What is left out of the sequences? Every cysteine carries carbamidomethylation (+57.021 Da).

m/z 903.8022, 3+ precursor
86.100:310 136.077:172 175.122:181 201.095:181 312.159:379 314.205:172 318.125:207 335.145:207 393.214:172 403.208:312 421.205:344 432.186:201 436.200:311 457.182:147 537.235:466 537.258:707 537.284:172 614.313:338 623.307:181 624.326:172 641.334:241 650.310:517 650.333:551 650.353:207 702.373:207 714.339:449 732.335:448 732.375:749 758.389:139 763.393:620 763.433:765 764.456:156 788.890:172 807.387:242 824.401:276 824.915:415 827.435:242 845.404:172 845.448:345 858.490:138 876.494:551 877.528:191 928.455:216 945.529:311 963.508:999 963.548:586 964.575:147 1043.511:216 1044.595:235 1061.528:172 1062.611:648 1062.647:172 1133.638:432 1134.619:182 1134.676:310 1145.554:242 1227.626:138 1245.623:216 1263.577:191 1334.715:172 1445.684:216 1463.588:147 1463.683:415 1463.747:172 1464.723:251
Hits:
#1 VGYTPDVLTDTTAELAVSLLLTTCR 0.99
Modifications: only the fixed ones; Molecular formula: C118H197N29O41S; Error: -3.5 ppm; Share of listed intensity explained: 43%; Protein's organism: Homo sapiens; Measured neutral mass: 2708.385 Da; Order not fixed by the main ion series: V1-T4, P5-L8, T9-D10, T11-E14
Assignments: 175.12 -> y1 | 335.15 -> y2 | 436.20 -> y3 | 537.24 -> y4 | 650.33 -> y5 | 876.49 -> y7 | 963.55 -> y8 | 1062.61 -> y9 | 1133.64 -> y10 | 421.21 -> b4 | 845.45 -> b8 | 1061.53 -> b10 | 1463.68 -> b14 | 318.13 -> y2-NH3 | 858.49 -> y7-H2O | 945.53 -> y8-H2O | 1044.60 -> y9-H2O | 714.34 -> b7-H2O | 827.44 -> b8-H2O | 1043.51 -> b10-H2O | 1245.62 -> b12-H2O | 1445.68 -> b14-H2O | 393.21 -> a4 | 312.16 -> internal PDV | 86.10 -> immonium L/I | 136.08 -> immonium Y

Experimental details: The sample comes from Homo sapiens. The sample: material: induced pluripotent stem cells; strain: 32R1-P32. Enzymatic digestion was performed using trypsin. The instrument was TripleTOF 5600.